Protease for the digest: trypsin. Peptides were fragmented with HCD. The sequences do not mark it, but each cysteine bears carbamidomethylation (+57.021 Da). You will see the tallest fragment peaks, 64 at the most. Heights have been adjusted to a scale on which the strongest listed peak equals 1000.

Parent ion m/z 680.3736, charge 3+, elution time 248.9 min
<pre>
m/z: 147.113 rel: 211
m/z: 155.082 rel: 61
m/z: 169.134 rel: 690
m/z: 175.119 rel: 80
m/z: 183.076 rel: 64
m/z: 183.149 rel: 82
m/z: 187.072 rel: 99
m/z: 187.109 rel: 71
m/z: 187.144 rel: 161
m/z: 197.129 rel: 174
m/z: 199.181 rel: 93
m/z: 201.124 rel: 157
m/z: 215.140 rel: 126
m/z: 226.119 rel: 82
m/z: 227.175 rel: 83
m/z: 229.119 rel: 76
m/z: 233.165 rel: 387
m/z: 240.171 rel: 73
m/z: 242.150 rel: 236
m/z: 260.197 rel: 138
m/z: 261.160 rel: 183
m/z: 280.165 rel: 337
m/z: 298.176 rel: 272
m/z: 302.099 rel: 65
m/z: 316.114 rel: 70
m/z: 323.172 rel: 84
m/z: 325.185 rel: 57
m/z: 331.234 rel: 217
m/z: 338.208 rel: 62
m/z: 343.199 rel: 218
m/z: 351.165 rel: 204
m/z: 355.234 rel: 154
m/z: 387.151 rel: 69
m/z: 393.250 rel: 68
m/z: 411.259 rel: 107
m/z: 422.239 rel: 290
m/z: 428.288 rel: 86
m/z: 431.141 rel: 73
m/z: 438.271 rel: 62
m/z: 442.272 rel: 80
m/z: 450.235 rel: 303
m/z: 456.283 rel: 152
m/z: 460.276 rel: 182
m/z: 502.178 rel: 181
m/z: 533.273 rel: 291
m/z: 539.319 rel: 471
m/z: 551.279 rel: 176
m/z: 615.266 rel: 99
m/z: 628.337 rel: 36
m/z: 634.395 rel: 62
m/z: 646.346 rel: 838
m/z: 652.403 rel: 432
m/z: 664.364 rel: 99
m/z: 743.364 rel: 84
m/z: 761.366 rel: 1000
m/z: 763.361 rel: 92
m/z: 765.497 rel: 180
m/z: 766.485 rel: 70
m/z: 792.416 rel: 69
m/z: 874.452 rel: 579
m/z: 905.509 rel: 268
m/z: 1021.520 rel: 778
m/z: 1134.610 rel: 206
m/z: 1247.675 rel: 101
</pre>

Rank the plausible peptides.
- (pyro)-QAAPVTLQLLFLDGEEALK [confident]

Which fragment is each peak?
147.113 y1, 260.197 y2, 331.234 y3, 460.276 y4, 646.346 y6, 761.366 y7, 874.452 y8, 1021.520 y9, 1134.610 y10, 183.076 b2, 351.165 b4, 450.235 b5, 551.279 b6, 664.364 b7, 792.416 b8, 905.509 b9, 743.364 y7-H2O, 533.273 b6-H2O, 155.082 a2, 226.119 a3, 323.172 a4, 422.239 a5, 169.134 internal PV-CO, 187.072 internal GE, 187.144 internal TL-CO, 197.129 internal PV, 199.181 internal LL-CO, 201.124 internal VT, 215.140 internal TL, 227.175 internal LL, 229.119 internal LD, 233.165 internal LF-CO, 242.150 internal LQ, 261.160 internal LF, 280.165 internal PVT-H2O, 298.176 internal PVT, 302.099 internal DGE, 316.114 internal GEE, 325.185 internal TLQ-H2O, 343.199 internal TLQ, 355.234 internal LQL, 387.151 internal GEEA, 411.259 internal PVTL, 431.141 internal DGEE, 456.283 internal TLQL, 539.319 internal PVTLQ, 652.403 internal PVTLQL

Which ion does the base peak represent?
m/z 761.366 is y7: the last 7 residues (DGEEALK), charge 1+.

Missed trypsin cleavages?
Missed sites: 0.